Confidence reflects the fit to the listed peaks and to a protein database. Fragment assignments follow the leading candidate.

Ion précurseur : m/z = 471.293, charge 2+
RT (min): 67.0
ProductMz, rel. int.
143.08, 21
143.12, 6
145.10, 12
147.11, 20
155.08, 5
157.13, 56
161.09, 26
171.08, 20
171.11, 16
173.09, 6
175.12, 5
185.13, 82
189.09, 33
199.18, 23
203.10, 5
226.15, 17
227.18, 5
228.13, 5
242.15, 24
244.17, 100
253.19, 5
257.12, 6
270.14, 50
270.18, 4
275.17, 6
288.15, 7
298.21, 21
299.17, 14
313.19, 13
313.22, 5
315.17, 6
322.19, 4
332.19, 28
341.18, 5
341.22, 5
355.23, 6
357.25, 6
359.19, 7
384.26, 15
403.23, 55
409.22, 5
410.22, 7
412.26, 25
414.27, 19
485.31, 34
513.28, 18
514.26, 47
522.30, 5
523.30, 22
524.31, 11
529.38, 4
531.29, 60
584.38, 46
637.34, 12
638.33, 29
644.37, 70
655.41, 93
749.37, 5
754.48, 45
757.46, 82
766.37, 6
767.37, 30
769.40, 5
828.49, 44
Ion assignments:
mz,ion
147.11,y_1
157.13,a_2
185.13,b_2
257.12,int(QAG)
275.17,y_2
298.21,b_3
313.19,int(IQA)
315.17,y_3-NH3
332.19,y_3
355.23,int(LIQ)
403.23,y_4
514.26,y_5-NH3
531.29,y_5
644.37,y_6
757.46,y_7
828.49,y_8
Sequences that fit:
1. LALIQAGQK (firm, 99%)
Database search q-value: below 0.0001
From protein: Type 2 DNA topoisomerase 6 subunit B (top6B, A0A150WNL2)
Another precursor seems to contribute: STVAVAGLPK (2+), giving b_2 189.09, y_2 244.17, b_3 288.15, y_3 357.25, b_4 359.19, y_4 414.27, y_5 485.31, y_6 584.38, y_7 655.41, y_8 754.48

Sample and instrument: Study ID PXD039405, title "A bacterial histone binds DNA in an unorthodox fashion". Experimental condition: organism: Bdellovibrio bacteriovorus; material: cells; extract: whole cell extract; method: Q Exactive, HCD, 120 min gradient. Enzymatic digestion was performed using trypsin. Dissociation method: HCD.